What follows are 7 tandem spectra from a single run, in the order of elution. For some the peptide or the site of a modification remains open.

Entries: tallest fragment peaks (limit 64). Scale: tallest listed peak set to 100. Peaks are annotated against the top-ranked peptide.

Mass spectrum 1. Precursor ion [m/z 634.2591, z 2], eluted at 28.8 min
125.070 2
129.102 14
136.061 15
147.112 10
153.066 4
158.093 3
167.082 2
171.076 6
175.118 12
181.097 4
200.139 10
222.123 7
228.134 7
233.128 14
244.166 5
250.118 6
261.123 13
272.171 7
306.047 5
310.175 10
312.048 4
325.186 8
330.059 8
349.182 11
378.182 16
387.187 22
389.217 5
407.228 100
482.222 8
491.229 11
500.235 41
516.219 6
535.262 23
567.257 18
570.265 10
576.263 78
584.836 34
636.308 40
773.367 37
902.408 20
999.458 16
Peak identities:
* 158.093 = y1-NH3
* 171.076 = b2-H3PO4
* 175.118 = y1
* 349.182 = y3
* 378.182 = y6-H2O^2+
* 387.187 = y6^2+
* 491.229 = y8-H2O^2+
* 500.235 = y8^2+
* 535.262 = y4
* 636.308 = y5
* 773.367 = y6
* 902.408 = y7
* 999.458 = y8
Leading candidate: ST[Phospho]PEHTWSSR [0.70]; S[Phospho]TPEHTWSSR [0.30]
Positional isomers that this scan does not fully resolve.
Species: Homo sapiens

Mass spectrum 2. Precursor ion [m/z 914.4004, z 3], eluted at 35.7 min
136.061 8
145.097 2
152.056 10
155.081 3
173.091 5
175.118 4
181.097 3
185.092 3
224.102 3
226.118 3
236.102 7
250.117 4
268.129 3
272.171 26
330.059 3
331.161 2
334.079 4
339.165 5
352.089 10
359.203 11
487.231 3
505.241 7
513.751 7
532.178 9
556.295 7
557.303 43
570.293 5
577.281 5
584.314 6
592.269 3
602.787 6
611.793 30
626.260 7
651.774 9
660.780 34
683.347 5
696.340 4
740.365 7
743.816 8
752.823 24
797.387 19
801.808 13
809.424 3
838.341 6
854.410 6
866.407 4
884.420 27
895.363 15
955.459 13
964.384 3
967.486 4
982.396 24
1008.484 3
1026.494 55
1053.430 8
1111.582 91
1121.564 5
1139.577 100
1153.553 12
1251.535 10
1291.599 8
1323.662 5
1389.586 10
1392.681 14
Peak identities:
* 145.097 = a2
* 155.081 = b2-H2O
* 173.091 = b2
* 175.118 = y1
* 185.092 = internal SP
* 226.118 = b3-H2O
* 272.171 = y2
* 331.161 = b4
* 334.079 = internal PSS[Phospho]-H2O
* 352.089 = internal PSS[Phospho]
* 359.203 = y3
* 505.241 = b11-NH3^2+
* 513.751 = b11^2+
* 557.303 = y5
* 570.293 = b12^2+
* 577.281 = y13-H3PO4^2+
* 584.314 = b6
* 660.780 = y14-H3PO4^2+
* 683.347 = y7-H3PO4
* 740.365 = y8-H3PO4
* 752.823 = y16-H3PO4^2+
* 797.387 = y9-H3PO4
* 801.808 = y16^2+
* 838.341 = y8
* 884.420 = y10-H3PO4
* 895.363 = y9
* 955.459 = y11-H3PO4
* 964.384 = y10-H2O
* 982.396 = y10
* 1008.484 = b11-H2O
* 1026.494 = b11
* 1053.430 = y11
* 1111.582 = a12
* 1121.564 = b12-H2O
* 1139.577 = b12
* 1153.553 = y13-H3PO4
* 1251.535 = y13
* 1323.662 = b14
* 1392.681 = b15-H3PO4
Leading candidate: ATASPRPSSGNIPSS[Phospho]PTASGGGS[Phospho]PTSPR [0.98]
Modified residues: phosphorylation on S15 and phosphorylation on S23 | Chemical formula: C105H175N35O47P2 | Matched intensity: 79% | Species: Homo sapiens | Residues whose order the peaks leave open: A1-T2, A3-S4, P5-R6, P7-N11, P13-S14, P16-T17, G21-S23, P24-T25

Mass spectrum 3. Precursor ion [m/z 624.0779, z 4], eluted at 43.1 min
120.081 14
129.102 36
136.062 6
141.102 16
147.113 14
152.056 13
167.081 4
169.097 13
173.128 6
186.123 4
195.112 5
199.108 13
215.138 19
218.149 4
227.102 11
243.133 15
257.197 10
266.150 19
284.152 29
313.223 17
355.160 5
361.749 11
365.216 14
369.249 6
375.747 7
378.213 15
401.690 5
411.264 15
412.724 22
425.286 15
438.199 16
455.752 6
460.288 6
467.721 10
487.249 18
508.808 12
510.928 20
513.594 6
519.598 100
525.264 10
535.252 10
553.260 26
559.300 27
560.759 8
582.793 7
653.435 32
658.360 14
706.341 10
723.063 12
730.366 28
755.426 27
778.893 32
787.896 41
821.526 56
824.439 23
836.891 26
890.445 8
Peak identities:
* 120.081 = imm(F)
* 129.102 = b2^2+
* 141.102 = internal PA-CO
* 147.113 = y1
* 169.097 = internal PA
* 195.112 = internal PP
* 199.108 = internal TP
* 218.149 = y2
* 227.102 = internal PE
* 243.133 = y4-NH3^2+
* 257.197 = b2
* 266.150 = internal PAP
* 355.160 = internal PEGA
* 365.216 = y3
* 375.747 = b7^2+
* 378.213 = y7^2+
* 411.264 = b8^2+
* 412.724 = y8-H3PO4^2+
* 553.260 = internal PPEGAT
* 559.300 = y5
* 560.759 = y10^2+
* 653.435 = b6
* 658.360 = y6
* 755.426 = y7
* 787.896 = y16-H3PO4^2+
* 821.526 = b8
* 824.439 = y8-H3PO4
* 836.891 = y16^2+
Leading candidate: KKPSVLPAPPEGATPTS[Phospho]PVGHFAK [0.98]
Modified residues: phosphorylation on S17 | Chemical formula: C111H178N29O34P | Matched intensity: 54% | Species: Homo sapiens | Residues whose order the peaks leave open: P3-L6, P9-T14, P15-S17, G20-H21

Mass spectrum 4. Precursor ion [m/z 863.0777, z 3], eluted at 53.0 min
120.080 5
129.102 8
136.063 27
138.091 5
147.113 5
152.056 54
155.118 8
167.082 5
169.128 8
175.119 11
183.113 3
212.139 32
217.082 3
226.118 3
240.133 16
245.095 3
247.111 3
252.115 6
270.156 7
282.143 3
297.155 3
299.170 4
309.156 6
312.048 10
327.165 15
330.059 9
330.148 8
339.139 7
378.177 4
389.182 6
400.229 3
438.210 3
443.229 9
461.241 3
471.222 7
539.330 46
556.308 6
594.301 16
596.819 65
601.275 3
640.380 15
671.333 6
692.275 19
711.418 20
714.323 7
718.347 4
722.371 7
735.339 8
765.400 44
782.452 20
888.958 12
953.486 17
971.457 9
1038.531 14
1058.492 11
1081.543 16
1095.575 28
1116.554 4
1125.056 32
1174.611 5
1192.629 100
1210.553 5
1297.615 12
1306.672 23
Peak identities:
* 120.080 = imm(F)
* 175.119 = y1
* 217.082 = internal SE
* 240.133 = b3-H2O
* 282.143 = internal PPS
* 309.156 = internal NPP
* 327.165 = b4-H3PO4
* 339.139 = internal SHN
* 438.210 = internal VSHN
* 471.222 = b6-H3PO4
* 539.330 = y5
* 596.819 = y12^2+
* 640.380 = y6
* 711.418 = y7
* 722.371 = y14^2+
* 782.452 = y8
* 888.958 = y17^2+
* 953.486 = y18^2+
* 1038.531 = y20^2+
* 1095.575 = y11
* 1116.554 = y22-H3PO4^2+
* 1174.611 = y12-H2O
* 1192.629 = y12
* 1297.615 = b13-H3PO4
* 1306.672 = y13
Leading candidate: GSIS[Phospho]SGLEFVSHNPPSEAATPPVAR [0.60]; GSISS[Phospho]GLEFVSHNPPSEAATPPVAR [0.30]; GS[Phospho]ISSGLEFVSHNPPSEAATPPVAR [0.05]
Positional isomers that this scan does not fully resolve.
Species: Homo sapiens

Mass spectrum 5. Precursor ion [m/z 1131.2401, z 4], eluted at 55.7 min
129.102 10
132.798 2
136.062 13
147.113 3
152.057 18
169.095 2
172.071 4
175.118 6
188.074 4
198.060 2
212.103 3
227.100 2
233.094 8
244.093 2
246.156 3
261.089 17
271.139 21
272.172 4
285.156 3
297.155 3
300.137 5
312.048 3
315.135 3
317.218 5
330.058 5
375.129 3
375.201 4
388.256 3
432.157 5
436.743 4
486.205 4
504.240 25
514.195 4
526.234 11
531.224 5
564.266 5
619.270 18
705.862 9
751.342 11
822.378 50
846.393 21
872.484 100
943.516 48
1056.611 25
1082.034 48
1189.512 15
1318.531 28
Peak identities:
* 175.118 = y1
* 233.094 = a2
* 246.156 = y2
* 261.089 = b2
* 271.139 = internal NGV
* 285.156 = internal LGN
* 375.129 = b3
* 375.201 = y3
* 432.157 = b4
* 504.240 = y4
* 514.195 = b5-NH3
* 531.224 = b5
* 619.270 = y5
* 846.393 = y7
* 1189.512 = y10
* 1318.531 = y11
Leading candidate: MENGVLGNALEGVHVEEEEGEKTEDES[Phospho]LVENNDNIDEEAR [0.60]; MENGVLGNALEGVHVEEEEGEKT[Phospho]EDESLVENNDNIDEEAR [0.25]
Positional isomers that this scan does not fully resolve.
Species: Homo sapiens

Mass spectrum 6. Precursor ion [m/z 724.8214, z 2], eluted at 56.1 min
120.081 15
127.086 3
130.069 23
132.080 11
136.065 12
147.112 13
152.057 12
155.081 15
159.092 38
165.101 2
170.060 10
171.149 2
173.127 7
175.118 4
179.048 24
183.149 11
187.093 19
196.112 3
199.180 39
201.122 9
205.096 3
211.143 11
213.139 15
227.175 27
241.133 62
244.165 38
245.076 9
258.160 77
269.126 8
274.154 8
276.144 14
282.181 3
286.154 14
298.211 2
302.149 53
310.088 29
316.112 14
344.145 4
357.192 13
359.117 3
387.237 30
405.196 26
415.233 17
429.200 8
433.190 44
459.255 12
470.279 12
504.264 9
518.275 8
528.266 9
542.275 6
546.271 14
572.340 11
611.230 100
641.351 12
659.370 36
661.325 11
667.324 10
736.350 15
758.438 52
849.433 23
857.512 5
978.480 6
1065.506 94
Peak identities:
* 147.112 = y1
* 159.092 = imm(W)
* 258.160 = a2
* 286.154 = b2
* 405.196 = y3
* 504.264 = y4
* 667.324 = y5
* 736.350 = y6-H3PO4
* 849.433 = y7-H3PO4
* 978.480 = y8-H3PO4
* 1065.506 = y9-H3PO4
Leading candidate: WVSELS[Phospho]YVEEK [0.95]
Modified residues: phosphorylation on S6 | Chemical formula: C63H94N13O24P | Matched intensity: 26% | Species: Homo sapiens | Residues whose order the peaks leave open: W1-V2, S3-S6

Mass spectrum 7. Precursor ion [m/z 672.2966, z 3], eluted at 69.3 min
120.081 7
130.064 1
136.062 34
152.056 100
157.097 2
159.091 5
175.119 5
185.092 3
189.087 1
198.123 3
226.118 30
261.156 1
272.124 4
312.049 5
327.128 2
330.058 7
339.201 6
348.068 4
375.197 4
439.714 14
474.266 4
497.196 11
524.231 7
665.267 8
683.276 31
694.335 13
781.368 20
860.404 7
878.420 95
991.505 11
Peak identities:
* 159.091 = imm(W)
* 175.119 = y1
* 189.087 = b2
* 339.201 = internal PQL
* 439.714 = y8^2+
* 524.231 = y4
* 694.335 = y6
* 781.368 = y7
* 860.404 = y8-H2O
* 878.420 = y8
* 991.505 = y9
Leading candidate: STS[Phospho]EGAWPQLPSGLSMMR [0.75]; S[Phospho]TSEGAWPQLPSGLSMMR [0.05]; another sequence or form [0.20]
Positional isomers that this scan does not fully resolve.
Species: Homo sapiens

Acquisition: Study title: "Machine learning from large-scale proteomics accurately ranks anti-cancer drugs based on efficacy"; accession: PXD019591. The sample derives from Homo sapiens. Digest: trypsin. Spectrometer: Q Exactive Plus.